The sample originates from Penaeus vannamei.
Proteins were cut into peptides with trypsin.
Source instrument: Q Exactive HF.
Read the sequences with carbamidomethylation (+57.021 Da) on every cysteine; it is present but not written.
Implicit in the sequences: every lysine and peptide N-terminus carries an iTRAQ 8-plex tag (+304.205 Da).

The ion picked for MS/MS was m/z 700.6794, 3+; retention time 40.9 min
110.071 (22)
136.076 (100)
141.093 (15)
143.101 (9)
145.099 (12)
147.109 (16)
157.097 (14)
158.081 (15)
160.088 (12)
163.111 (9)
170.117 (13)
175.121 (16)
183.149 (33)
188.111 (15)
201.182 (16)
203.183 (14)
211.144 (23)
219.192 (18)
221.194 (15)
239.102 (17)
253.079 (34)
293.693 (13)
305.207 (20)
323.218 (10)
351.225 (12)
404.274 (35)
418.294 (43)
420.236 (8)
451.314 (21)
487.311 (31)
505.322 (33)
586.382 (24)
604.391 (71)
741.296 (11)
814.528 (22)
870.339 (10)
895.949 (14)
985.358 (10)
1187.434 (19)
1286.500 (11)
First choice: VTVPIVSDDECRDAYG
Probability: 0.99
PTMs: only the fixed ones; Calculated monoisotopic mass: 2099.0148 Da; Mass error: +0.8 ppm; Explained intensity: 54%; Bond coverage: 10 of 15; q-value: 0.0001; Neutral mass: 2099.016 Da
Labelled peaks: 136.076 imm(Y), 183.149 int(PI-CO), 211.144 int(PI), 239.102 y2, 404.274 b1, 487.311 b2-H2O, 505.322 b2, 586.382 b3-H2O, 604.391 b3, 741.296 y6, 814.528 b5, 870.339 y7, 895.949 b13^2, 985.358 y8, 1187.434 y10, 1286.500 y11